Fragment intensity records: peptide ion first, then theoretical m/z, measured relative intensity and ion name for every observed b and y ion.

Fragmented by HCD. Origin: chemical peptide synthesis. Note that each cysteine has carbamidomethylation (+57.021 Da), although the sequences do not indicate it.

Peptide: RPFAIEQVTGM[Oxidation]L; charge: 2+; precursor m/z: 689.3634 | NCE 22
132.102 5 y1+
254.161 6 b2+
279.137 28 y2+
336.159 33 y3+
401.230 3 b3+
421.730 3 b7++
437.206 48 y4+
471.264 4 b8++
521.788 5 b9++
536.275 10 y5+
550.298 20 b10++
585.351 17 b5+
623.816 100 b11++
664.333 8 y6+
714.393 14 b6+
793.376 7 y7+
842.452 17 b7+
941.520 63 b8+
1042.568 46 b9+
1099.589 24 b10+
1124.566 2 y10+
1246.625 8 b11+

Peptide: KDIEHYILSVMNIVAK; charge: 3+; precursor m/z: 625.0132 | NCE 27
147.113 9 y1+
159.113 5 y3++
218.150 14 y2+
244.129 3 b2+
312.161 13 b5++
317.218 8 y3+
338.197 3 y6++
387.731 6 y7++
393.693 55 b6++
430.302 3 y4+
431.247 2 y8++
450.235 95 b7++
486.256 2 b4+
487.789 5 y9++
506.777 63 b8++
544.345 17 y5+
550.293 29 b9++
599.827 16 b10++
623.315 43 b5+
665.347 9 b11++
675.386 62 y6+
694.392 2 y12++
722.369 15 b12++
758.913 2 y13++
774.454 30 y7+
778.911 10 b13++
786.378 38 b6+
815.455 5 y14++
828.445 6 b14++
861.486 100 y8+
863.963 5 b15++
872.969 25 y15++
899.462 26 b7+
974.570 84 y9+
1012.546 8 b8+
1087.654 17 y10+
1099.578 4 b9+
1250.718 2 y11+

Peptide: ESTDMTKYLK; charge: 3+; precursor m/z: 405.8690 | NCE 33
147.113 94 y1+
217.082 39 b2+
260.197 38 y2+
276.181 4 y4++
326.705 13 y5++
392.225 38 y6++
423.260 64 y3+
449.739 58 y7++
500.263 27 y8++
543.779 8 y9++
551.355 38 y4+
652.403 100 y5+
783.443 41 y6+
898.470 31 y7+

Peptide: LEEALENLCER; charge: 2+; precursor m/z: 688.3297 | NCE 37
175.119 33 y1+
243.134 100 b2+
304.162 11 y2+
372.177 25 b3+
443.214 12 b4+
464.192 26 y3+
467.227 1 y7++
556.298 1 b5+
577.276 20 y4+
685.340 1 b6+
691.319 55 y5+
799.383 1 b7+
820.362 65 y6+
933.446 43 y7+
1004.483 39 y8+
1133.526 37 y9+
1262.568 7 y10+